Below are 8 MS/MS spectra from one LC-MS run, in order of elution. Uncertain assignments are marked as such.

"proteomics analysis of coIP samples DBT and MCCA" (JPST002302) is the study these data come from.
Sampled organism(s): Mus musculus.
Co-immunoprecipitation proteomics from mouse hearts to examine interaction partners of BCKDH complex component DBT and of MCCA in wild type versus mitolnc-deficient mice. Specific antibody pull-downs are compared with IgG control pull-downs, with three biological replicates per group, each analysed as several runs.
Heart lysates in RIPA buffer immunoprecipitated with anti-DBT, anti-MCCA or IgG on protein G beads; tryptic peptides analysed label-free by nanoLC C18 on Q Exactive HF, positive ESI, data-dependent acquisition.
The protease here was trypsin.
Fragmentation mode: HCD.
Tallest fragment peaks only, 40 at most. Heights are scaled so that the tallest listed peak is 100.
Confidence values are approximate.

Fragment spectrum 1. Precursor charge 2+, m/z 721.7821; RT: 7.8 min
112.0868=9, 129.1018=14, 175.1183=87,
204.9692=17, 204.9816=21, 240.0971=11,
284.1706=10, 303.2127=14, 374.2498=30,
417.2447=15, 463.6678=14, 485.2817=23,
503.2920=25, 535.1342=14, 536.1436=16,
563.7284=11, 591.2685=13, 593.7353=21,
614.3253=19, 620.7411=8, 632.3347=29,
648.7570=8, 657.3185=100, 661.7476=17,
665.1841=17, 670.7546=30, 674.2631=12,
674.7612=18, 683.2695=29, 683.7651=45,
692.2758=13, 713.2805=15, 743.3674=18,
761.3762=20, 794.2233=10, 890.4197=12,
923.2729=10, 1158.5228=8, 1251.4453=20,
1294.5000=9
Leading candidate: EQLEEEEEAKR plus an iron(III) ion in place of three protons (+52.911 Da), site not determined (prob. 0.90)
Source protein: Myosin-9 (Myh9, Q8VDD5); Residues: 1343-1353
Marked peaks: {"imm. R-NH3": 112.0868, "y1": 175.1183, "b2-H2O": 240.0971, "y2": 303.2127, "y3": 374.2498, "y4-H2O": 485.2817, "y4": 503.2920, "b4-H2O": 535.1342, "y5-H2O": 614.3253, "y5": 632.3347, "y6-H2O": 743.3674, "y6": 761.3762, "y7": 890.4197}

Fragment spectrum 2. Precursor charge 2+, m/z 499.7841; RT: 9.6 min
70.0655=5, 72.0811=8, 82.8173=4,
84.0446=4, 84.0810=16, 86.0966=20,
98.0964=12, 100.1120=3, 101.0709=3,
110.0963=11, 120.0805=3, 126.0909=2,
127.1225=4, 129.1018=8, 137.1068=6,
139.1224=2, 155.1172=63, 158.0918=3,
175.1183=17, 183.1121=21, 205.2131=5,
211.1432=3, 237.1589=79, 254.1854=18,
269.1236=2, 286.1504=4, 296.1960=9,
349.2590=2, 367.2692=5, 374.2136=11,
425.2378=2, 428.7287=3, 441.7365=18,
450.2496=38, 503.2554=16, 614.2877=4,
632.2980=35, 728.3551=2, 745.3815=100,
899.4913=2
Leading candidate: (+26.02)-VKLEEAQR (prob. 0.35)
Marked peaks: {"imm. V": 72.0811, "imm. E-H2O": 84.0446, "imm. K-NH3": 84.0810, "imm. L/I": 86.0966, "a1": 98.0964, "imm. Q": 101.0709, "b1": 126.0909, "y1-NH3": 158.0918, "y1": 175.1183, "b2-NH3": 237.1589, "b2": 254.1854, "y2-NH3": 286.1504, "b3-H2O": 349.2590, "b3": 367.2692, "y3": 374.2136, "y7-NH3(2+)": 428.7287, "y4": 503.2554, "y5-H2O": 614.2877, "y5": 632.2980, "y6-NH3": 728.3551, "y6": 745.3815}

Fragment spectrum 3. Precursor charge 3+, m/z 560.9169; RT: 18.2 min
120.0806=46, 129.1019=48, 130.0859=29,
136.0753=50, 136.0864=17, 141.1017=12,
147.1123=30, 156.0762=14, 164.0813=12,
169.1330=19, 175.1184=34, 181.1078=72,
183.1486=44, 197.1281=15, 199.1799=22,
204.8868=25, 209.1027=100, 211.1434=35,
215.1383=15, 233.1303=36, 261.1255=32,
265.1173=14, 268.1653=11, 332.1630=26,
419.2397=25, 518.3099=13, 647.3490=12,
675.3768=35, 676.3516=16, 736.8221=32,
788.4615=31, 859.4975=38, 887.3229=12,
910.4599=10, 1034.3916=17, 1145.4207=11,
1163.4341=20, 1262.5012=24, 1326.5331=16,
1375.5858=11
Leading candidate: HAPLVEFEEEESDK, carrying a sodium ion in place of a proton (+21.982 Da) at an undetermined site (prob. 0.90)
Source protein: Methylcrotonoyl-CoA carboxylase subunit alpha, mitochondrial (Mccc1, Q99MR8); Residues: 704-717
Marked peaks: {"imm. F": 120.0806, "y1-H2O": 129.1019, "y1-NH3": 130.0859, "y1": 147.1123, "a2": 181.1078, "internal PL-CO": 183.1486, "b2": 209.1027, "internal PL": 211.1434, "b4": 419.2397, "b5": 518.3099, "b6": 647.3490, "y12(2+)": 736.8221, "y7": 887.3229, "y8": 1034.3916, "y9-H2O": 1145.4207, "y9": 1163.4341, "y10": 1262.5012, "y11": 1375.5858}

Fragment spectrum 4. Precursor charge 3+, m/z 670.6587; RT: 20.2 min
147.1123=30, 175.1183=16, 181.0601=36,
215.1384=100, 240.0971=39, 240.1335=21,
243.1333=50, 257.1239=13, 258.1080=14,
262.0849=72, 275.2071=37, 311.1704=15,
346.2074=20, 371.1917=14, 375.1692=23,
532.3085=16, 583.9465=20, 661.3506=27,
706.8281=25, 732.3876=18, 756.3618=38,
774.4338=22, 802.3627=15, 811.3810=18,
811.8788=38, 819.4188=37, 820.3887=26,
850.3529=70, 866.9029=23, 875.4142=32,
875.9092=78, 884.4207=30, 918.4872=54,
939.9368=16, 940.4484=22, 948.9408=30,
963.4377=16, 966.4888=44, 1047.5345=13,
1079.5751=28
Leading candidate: LEQQVDDLEGSLEQEKK, carrying a sodium ion in place of a proton (+21.982 Da) at an undetermined site (prob. 0.90)
Marked peaks: {"y1": 147.1123, "a2": 215.1384, "internal EQ-H2O": 240.0971, "b2": 243.1333, "internal QQ": 257.1239, "internal EQ": 258.1080, "y2": 275.2071, "b3": 371.1917, "y4": 532.3085, "y5": 661.3506, "y12(2+)": 706.8281, "y13(2+)": 756.3618, "y6": 774.4338, "y14-H2O(2+)": 811.3810, "y14-NH3(2+)": 811.8788, "y14(2+)": 820.3887, "b7": 850.3529, "y15-H2O(2+)": 875.4142, "y15-NH3(2+)": 875.9092, "y15(2+)": 884.4207, "y8": 918.4872, "y16-H2O(2+)": 939.9368, "y16(2+)": 948.9408, "b8": 963.4377, "y9": 1047.5345}

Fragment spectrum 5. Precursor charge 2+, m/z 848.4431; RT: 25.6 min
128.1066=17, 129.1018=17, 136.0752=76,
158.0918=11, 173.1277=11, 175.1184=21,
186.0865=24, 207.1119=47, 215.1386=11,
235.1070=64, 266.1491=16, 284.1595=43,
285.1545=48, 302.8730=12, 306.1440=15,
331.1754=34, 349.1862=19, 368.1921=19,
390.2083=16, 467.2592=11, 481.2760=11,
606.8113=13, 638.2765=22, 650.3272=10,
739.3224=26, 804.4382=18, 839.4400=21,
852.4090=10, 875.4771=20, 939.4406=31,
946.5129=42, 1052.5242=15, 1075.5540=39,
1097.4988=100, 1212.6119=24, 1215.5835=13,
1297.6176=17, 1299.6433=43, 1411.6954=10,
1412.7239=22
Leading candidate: (+42.01)-LQISHEAAAC(+57.02)ITALR (prob. 0.75)
Marked peaks: {"a1": 128.1066, "y1-NH3": 158.0918, "y1": 175.1184, "b2-H2O": 266.1491, "b2": 284.1595, "y11(2+)": 606.8113, "y12(2+)": 650.3272, "y7": 804.4382, "precursor-H2O(2+)": 839.4400, "y8": 875.4771, "y9": 946.5129, "y10": 1075.5540, "y11": 1212.6119, "y12": 1299.6433, "y13": 1412.7239}

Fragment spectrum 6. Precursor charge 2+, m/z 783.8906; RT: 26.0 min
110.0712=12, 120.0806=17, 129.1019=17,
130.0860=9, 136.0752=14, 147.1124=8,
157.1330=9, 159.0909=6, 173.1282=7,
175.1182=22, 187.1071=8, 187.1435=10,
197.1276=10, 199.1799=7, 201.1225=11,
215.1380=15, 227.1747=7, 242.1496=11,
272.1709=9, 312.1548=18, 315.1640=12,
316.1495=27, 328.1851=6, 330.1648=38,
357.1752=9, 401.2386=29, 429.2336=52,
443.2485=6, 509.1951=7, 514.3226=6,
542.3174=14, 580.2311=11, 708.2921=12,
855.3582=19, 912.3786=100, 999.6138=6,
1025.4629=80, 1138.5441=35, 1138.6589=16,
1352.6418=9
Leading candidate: ITDVIIGFQAC(+71.04)C(+57.02)R (prob. 0.90)
Calculated monoisotopic mass: 1565.7694 Da; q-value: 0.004; Source protein: Myosin-9 (Myh9, Q8VDD5); Residues: 779-791
Marked peaks: {"imm. F": 120.0806, "y1": 175.1182, "a2": 187.1435, "b2-H2O": 197.1276, "internal II-CO": 199.1799, "b2": 215.1380, "internal II": 227.1747, "b3-H2O": 312.1548, "internal TDV": 316.1495, "internal DVI": 328.1851, "b3": 330.1648, "a4": 401.2386, "b4": 429.2336, "y3": 509.1951, "a5": 514.3226, "b5": 542.3174, "y4": 580.2311, "y5": 708.2921, "y6": 855.3582, "y7": 912.3786, "y8": 1025.4629, "y9": 1138.5441, "y11": 1352.6418}

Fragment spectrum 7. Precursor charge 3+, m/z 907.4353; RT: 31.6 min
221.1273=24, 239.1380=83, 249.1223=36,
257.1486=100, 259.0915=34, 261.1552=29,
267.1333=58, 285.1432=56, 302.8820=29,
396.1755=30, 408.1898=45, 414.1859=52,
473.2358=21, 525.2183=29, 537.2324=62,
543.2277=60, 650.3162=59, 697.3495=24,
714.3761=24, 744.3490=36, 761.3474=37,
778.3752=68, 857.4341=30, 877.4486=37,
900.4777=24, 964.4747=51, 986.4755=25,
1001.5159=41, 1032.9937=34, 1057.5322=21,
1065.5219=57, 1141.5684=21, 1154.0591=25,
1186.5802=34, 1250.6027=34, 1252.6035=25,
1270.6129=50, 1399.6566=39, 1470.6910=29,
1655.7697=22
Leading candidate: (+42.01)-ELEEISERLEEAGGATSVQIEM(+15.99)NK (prob. 0.35)
Marked peaks: {"a2": 257.1486, "internal EE": 259.0915, "y2": 261.1552, "b2-H2O": 267.1333, "b2": 285.1432, "b3-H2O": 396.1755, "y3": 408.1898, "b3": 414.1859, "y4-CH4SO": 473.2358, "b4-H2O": 525.2183, "y4": 537.2324, "b4": 543.2277, "y5": 650.3162, "y6-CH4SO": 714.3761, "y6-NH3": 761.3474, "y6": 778.3752, "y7": 877.4486, "y8-CH4SO": 900.4777, "y8": 964.4747, "y19(2+)": 1032.9937, "y9": 1065.5219, "b9": 1141.5684, "y21(2+)": 1154.0591, "y12": 1250.6027, "b10-H2O": 1252.6035, "b10": 1270.6129, "b11": 1399.6566, "b12": 1470.6910, "b15": 1655.7697}

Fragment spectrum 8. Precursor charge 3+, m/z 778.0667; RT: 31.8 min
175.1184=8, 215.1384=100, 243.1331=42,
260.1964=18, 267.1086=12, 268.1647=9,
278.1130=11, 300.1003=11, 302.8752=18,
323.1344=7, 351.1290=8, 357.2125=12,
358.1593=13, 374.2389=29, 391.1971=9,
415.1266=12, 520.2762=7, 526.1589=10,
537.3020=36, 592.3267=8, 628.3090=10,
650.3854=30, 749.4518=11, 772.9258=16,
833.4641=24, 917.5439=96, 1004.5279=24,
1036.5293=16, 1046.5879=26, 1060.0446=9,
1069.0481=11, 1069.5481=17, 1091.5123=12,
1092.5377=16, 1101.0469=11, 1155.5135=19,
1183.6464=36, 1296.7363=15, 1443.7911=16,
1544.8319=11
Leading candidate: IEDMAM(+15.99)LTHLNEPAVLYNLK as its M+1 isotope (prob. 0.55); alternatively IEDM(+15.99)AMLTHLNEPAVLYNLK as its M+1 isotope (prob. 0.30)
Source protein: Myosin-3 (Myh3, P13541); Residues: 88-107
Marked peaks (best match): {"a2": 215.1384, "b2": 243.1331, "y2": 260.1964, "internal PAV": 268.1647, "internal YN": 278.1130, "y3-NH3": 357.2125, "b3": 358.1593, "y3": 374.2389, "internal LYN": 391.1971, "y4-NH3": 520.2762, "y4": 537.3020, "y5": 650.3854, "y6": 749.4518, "y8": 917.5439, "y9": 1046.5879}